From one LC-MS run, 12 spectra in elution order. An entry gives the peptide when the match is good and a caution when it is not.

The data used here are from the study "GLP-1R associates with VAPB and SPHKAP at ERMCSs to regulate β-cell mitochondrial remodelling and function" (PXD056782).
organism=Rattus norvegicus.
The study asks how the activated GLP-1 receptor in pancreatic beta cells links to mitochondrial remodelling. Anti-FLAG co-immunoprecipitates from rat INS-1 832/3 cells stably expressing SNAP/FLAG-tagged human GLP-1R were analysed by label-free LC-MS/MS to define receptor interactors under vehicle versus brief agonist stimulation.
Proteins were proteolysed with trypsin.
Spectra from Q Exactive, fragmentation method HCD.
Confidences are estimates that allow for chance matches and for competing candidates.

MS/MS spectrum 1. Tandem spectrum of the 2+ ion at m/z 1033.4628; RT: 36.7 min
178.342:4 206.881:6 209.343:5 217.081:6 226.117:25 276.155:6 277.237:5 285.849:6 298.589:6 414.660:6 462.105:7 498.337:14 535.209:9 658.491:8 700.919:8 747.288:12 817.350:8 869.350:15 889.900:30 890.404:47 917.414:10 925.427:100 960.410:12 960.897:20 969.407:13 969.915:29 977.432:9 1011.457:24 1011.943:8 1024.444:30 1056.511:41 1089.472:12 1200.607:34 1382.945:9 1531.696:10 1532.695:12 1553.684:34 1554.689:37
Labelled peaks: 217.081 b2, 276.155 y2, 747.288 b7, 889.900 y15²⁺, 890.404 y15²⁺ 13C, 925.427 y16²⁺, 960.410 b17²⁺, 977.432 y8, 1024.444 parent-H2O²⁺, 1089.472 b10, 1532.695 b14, 1553.684 y13, 1554.689 y13 13C
What it could be:
1. TDAPQPDVKDEEGKEEEK with a sodium ion in place of a proton (+21.982 Da) (unlocalised) - 0.40

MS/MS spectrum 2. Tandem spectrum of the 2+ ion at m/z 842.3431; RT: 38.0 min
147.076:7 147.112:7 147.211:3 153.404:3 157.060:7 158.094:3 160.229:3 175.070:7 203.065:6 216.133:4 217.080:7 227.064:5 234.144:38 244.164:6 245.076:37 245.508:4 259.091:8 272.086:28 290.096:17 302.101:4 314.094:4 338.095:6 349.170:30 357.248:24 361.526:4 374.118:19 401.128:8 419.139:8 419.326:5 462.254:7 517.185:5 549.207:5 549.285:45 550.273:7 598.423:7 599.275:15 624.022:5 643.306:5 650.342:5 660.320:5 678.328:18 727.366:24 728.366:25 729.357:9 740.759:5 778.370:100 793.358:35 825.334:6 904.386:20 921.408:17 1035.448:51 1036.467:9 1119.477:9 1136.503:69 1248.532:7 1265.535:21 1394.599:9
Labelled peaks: 147.076 a2, 147.112 y1, 157.060 b2-H2O, 175.070 b2, 203.065 int SD, 216.133 y2-H2O, 217.080 int ES, 227.064 int DE-H2O, 234.144 y2, 245.076 int DE, 259.091 int EE, 272.086 b3-H2O, 290.096 b3, 349.170 y3, 374.118 int DEE, 401.128 b4-H2O, 419.139 b4, 462.254 y4, 549.285 y5, 660.320 y6-H2O, 678.328 y6, 793.358 y7, 904.386 y8-NH3, 921.408 y8, 1035.448 y9, 1119.477 y10-NH3, 1136.503 y10, 1248.532 y11-NH3, 1265.535 y11, 1394.599 y12
What it could be:
1. SSDEETNQDESLDSK - 0.99
Intensity explained: 65%
Termini: one end was not made by the enzyme

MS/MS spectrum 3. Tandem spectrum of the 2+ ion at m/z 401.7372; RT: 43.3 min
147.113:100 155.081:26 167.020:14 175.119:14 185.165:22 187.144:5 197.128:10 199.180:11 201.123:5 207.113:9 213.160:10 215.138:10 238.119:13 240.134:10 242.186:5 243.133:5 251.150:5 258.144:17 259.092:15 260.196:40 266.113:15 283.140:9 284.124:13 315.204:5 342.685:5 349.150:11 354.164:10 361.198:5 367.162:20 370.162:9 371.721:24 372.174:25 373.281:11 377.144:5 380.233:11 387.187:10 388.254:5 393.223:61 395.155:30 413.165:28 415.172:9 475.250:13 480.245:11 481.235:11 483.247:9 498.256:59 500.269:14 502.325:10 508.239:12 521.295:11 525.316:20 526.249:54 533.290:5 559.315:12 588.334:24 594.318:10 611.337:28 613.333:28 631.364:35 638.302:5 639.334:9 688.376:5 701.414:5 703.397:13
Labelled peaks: 147.113 y1, 242.186 y2-H2O, 260.196 y2, 283.140 b3-H2O, 373.281 y3, 393.223 parent-NH3²⁺, 502.325 y4
What it could be:
1. (carb)-GSIEILK - 0.70

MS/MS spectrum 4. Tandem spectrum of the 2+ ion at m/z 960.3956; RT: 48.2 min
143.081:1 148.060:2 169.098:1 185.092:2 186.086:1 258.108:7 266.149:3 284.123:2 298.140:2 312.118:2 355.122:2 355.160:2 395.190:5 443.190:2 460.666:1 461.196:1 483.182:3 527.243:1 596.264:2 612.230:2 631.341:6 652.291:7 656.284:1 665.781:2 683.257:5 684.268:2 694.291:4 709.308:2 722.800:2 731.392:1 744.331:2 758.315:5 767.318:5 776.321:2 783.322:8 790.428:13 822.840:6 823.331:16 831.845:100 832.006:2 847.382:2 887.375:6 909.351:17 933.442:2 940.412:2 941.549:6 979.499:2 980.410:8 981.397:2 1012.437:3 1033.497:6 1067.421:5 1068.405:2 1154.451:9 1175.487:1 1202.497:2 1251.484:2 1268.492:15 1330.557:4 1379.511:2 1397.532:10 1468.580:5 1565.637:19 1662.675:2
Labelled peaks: 143.081 b2, 186.086 int GGA, 258.108 b3, 266.149 int PPA, 284.123 int ADP, 298.140 int PAE, 355.122 y4, 355.160 b4, 395.190 int PPAE, 483.182 y5, 596.264 int PPAENS, 612.230 y6, 652.291 b7, 683.257 y7, 909.351 y9, 940.412 b10, 980.410 y10, 1067.421 y11, 1154.451 y12, 1251.484 y13-NH3, 1268.492 y13, 1379.511 y14-H2O, 1397.532 y14, 1468.580 y15, 1565.637 y16, 1662.675 y17
What it could be:
1. AADPPAENSSAPEAEQGGAE + a sodium ion in place of a proton (+21.982 Da) (site open) - 0.90

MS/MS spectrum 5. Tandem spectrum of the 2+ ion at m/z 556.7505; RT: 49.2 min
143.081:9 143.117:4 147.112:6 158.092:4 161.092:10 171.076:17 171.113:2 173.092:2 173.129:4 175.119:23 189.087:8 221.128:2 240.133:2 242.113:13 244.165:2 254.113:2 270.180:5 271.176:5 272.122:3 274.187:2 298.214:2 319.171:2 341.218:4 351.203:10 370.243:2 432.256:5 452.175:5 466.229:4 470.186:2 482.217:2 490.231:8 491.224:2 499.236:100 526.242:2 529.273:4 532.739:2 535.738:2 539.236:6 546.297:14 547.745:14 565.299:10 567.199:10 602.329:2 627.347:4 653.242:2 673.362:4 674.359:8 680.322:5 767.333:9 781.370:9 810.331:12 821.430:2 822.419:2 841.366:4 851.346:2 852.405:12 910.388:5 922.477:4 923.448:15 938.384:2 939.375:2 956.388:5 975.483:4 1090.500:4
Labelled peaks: 158.092 y1-NH3, 175.119 y1, 319.171 y3, 432.256 y4, 452.175 b5, 529.273 y5-NH3, 546.297 y5, 547.745 parent-H2O²⁺, 567.199 b6, 851.346 b9, 910.388 a10, 938.384 b10, 975.483 y10
What it could be:
1. DGLGSDNIGSR with a sodium ion in place of a proton (+21.982 Da); the site is not settled - 0.90

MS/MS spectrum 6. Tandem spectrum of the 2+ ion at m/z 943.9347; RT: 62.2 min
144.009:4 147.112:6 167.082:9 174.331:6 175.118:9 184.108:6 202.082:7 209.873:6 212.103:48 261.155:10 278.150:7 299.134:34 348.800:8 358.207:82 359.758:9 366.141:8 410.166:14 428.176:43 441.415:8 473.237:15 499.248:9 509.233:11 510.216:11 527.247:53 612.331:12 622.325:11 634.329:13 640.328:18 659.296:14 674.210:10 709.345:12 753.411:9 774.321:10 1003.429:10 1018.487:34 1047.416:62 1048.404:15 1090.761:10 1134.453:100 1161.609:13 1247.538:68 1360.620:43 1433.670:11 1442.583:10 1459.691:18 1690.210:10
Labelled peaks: 147.112 y1, 184.108 a2, 202.082 int NS, 212.103 b2, 261.155 y2, 299.134 b3, 358.207 y3, 410.166 b4-H2O, 428.176 b4, 473.237 y4, 499.248 a5, 509.233 b5-H2O, 510.216 b5-NH3, 527.247 b5, 612.331 a6, 622.325 b6-H2O, 640.328 b6, 659.296 y6, 753.411 b7, 774.321 y7, 1047.416 y10, 1134.453 y11, 1247.538 y12, 1360.620 y13, 1459.691 y14
What it could be:
1. PNSEVLLSGSEDADDPNK - 0.99
Intensity explained: 76%

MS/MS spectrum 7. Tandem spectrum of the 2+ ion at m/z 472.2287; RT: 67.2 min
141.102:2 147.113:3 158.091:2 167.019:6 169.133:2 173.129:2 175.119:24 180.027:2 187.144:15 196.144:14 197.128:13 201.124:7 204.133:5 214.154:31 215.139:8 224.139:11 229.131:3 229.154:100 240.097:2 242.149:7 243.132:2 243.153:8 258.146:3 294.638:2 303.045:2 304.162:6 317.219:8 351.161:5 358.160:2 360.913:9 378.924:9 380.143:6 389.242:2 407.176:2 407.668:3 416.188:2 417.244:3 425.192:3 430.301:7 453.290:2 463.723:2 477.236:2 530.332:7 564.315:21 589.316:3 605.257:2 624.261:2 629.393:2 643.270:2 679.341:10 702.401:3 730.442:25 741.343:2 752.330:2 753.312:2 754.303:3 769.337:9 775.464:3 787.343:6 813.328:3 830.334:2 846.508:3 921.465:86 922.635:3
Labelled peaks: 158.091 y1-NH3, 175.119 y1, 304.162 y2, 380.143 b3, 407.176 y6-NH3²⁺, 417.244 y3, 564.315 y4, 679.341 y5, 741.343 a6, 769.337 b6
What it could be:
1. IEDFLER with a sodium ion in place of a proton (+21.982 Da) (unlocalised) - 0.90

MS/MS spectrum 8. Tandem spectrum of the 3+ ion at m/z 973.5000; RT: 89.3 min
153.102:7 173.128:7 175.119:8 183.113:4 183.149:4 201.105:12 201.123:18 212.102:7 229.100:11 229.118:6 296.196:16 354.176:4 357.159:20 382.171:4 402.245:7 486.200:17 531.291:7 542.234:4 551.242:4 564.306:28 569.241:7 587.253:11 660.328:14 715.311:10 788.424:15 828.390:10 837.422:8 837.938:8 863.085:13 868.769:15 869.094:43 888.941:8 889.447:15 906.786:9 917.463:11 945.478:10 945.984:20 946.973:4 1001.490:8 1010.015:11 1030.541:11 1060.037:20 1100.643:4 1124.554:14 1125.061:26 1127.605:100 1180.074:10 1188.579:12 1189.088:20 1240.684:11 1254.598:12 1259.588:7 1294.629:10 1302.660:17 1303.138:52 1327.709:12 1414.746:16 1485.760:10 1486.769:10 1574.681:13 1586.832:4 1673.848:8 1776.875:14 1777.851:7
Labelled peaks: 173.128 a2, 175.119 y1, 183.113 b2-H2O, 201.105 int PM-CO, 201.123 b2, 229.100 int PM, 296.196 b3-H2O, 402.245 y3, 531.291 y4, 564.306 y9²⁺, 660.328 y5, 788.424 y6, 888.941 y16²⁺, 889.447 y16²⁺ 13C, 906.786 y24³⁺, 917.463 y7, 945.478 y17²⁺, 945.984 y17²⁺ 13C, 1030.541 y8, 1060.037 y19²⁺, 1124.554 y20²⁺, 1125.061 y20²⁺ 13C, 1127.605 y9, 1180.074 y21-H2O²⁺, 1189.088 y21²⁺, 1240.684 y10, 1254.598 y22²⁺, 1294.629 y23-NH3²⁺, 1303.138 y23²⁺, 1327.709 y11, 1414.746 y12, 1574.681 b15-NH3, 1586.832 y14, 1673.848 y15, 1776.875 y16
What it could be:
1. LSLPMQ(deam)ETQLCSTASSLPLEKEEQVR - 0.55
2. LSLPMQETQLCSTASSLPLEKEEQVR via the M+1 peak - 0.35

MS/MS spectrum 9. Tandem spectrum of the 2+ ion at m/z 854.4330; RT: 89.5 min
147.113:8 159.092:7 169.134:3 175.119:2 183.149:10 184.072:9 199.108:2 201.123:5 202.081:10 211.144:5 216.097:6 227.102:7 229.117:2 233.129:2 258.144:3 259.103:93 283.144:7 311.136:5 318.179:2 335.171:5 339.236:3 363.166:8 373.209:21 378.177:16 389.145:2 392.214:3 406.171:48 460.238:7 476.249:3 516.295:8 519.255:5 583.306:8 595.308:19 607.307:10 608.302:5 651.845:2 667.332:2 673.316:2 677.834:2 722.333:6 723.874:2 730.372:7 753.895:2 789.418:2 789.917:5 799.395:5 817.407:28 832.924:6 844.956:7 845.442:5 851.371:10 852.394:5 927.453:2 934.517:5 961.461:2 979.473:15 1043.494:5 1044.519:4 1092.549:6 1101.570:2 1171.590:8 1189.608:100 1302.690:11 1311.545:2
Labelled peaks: 147.113 y1, 183.149 int IP-CO, 184.072 b2-H2O, 199.108 int PE-CO, 202.081 b2, 211.144 int IP, 227.102 int PE, 258.144 y2-H2O, 259.103 b3, 318.179 int GFI, 339.236 int PIK, 373.209 y3, 378.177 a4, 406.171 b4, 460.238 y4, 519.255 b5, 583.306 int PIKED, 595.308 y10²⁺, 607.307 y5, 651.845 y11²⁺, 722.333 y6, 730.372 int PIKEDF, 753.895 y13²⁺, 789.418 y14²⁺, 851.371 y7, 961.461 y8-H2O, 979.473 y8, 1092.549 y9, 1171.590 y10-H2O, 1189.608 y10, 1302.690 y11
What it could be:
1. (carb)-SAGFIPIKEDFSPEK - 0.90
Intensity explained: 74%

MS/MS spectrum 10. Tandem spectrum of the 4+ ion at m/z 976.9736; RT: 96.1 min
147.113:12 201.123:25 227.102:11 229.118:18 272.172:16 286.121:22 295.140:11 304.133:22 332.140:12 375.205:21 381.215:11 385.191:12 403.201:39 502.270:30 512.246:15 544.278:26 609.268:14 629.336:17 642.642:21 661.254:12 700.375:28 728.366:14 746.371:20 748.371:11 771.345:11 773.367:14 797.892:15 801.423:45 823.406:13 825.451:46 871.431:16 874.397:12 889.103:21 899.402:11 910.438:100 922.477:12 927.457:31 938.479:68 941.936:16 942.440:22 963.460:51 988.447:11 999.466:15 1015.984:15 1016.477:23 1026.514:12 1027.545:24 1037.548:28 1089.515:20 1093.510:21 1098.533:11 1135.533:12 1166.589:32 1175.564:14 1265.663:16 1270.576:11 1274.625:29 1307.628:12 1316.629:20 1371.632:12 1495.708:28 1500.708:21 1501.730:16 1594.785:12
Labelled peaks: 201.123 b2, 227.102 int PE, 229.118 int DI, 272.172 y2, 286.121 b3-H2O, 304.133 b3, 375.205 a4, 385.191 b4-H2O, 403.201 b4, 502.270 b5, 629.336 y5, 700.375 y6, 797.892 y14²⁺, 801.423 y7, 871.431 y15²⁺, 938.479 y8, 963.460 y16-H2O²⁺, 1015.984 y17²⁺, 1027.545 b10-NH3, 1037.548 y9, 1089.515 y18²⁺, 1135.533 b30³⁺, 1166.589 y10, 1265.663 y11, 1274.625 b12, 1307.628 y22-NH3²⁺, 1495.708 y13, 1500.708 b14, 1594.785 y14
What it could be:
1. VTCVVVDISKDDPEVQFSW(ox)FVDDVEVHTAQTQPR - 0.75

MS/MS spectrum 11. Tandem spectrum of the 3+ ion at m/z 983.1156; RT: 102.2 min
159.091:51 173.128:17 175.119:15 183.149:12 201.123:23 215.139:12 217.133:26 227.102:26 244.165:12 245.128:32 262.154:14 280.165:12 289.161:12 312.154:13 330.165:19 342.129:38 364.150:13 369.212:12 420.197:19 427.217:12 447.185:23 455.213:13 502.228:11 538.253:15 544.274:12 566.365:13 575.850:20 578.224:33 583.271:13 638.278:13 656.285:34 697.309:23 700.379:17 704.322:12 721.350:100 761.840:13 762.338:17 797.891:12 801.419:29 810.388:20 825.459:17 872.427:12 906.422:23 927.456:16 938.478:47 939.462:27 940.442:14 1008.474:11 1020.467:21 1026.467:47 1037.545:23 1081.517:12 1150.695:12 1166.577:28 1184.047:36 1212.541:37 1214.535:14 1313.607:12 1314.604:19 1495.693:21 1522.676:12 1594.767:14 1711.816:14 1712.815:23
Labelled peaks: 159.091 imm W, 175.119 y1, 289.161 y3, 312.154 int SEL-H2O, 330.165 int SEL, 420.197 y4, 427.217 int SEPL, 447.185 b4, 578.224 b5, 583.271 y5, 697.309 y6, 810.388 y7, 1026.467 y9, 1184.047 y22²⁺, 1212.541 y10, 1313.607 y11, 1314.604 y24-NH3²⁺, 1711.816 y15, 1712.815 y15 13C
What it could be:
1. SDPFMPPSASSEPLSTTWSELNYMGGR via the M+3 peak - 0.90
Intensity explained: 33%

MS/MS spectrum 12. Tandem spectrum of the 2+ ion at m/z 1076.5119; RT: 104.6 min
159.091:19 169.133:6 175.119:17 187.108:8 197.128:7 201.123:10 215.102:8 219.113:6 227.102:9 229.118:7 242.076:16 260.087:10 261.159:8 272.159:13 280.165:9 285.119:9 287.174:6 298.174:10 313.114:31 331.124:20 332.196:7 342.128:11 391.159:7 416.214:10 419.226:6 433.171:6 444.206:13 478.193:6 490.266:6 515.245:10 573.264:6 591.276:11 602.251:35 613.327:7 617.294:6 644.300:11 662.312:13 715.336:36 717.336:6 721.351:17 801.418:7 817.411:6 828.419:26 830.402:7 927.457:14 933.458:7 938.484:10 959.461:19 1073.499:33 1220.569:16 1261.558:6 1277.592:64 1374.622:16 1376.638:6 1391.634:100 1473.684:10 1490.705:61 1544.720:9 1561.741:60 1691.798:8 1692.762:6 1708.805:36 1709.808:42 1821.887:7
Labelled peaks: 175.119 y1, 219.113 int FA, 242.076 b3-H2O, 260.087 b3, 261.159 int LF, 272.159 int SAL, 313.114 b4-H2O, 331.124 b4, 332.196 int ALF, 416.214 a5, 419.226 int SALF, 444.206 b5, 573.264 b6-H2O, 591.276 b6, 602.251 y6, 644.300 b7-H2O, 662.312 b7, 715.336 y7, 828.419 y8, 959.461 y9, 1073.499 y10, 1220.569 y11, 1277.592 y12, 1391.634 y13, 1473.684 y14-NH3, 1490.705 y14, 1544.720 y15-NH3, 1561.741 y15, 1708.805 y16, 1709.808 y16 13C, 1821.887 y17
What it could be:
1. GDSALFAVNGFNMLIN(-nh3)GGSER - 0.70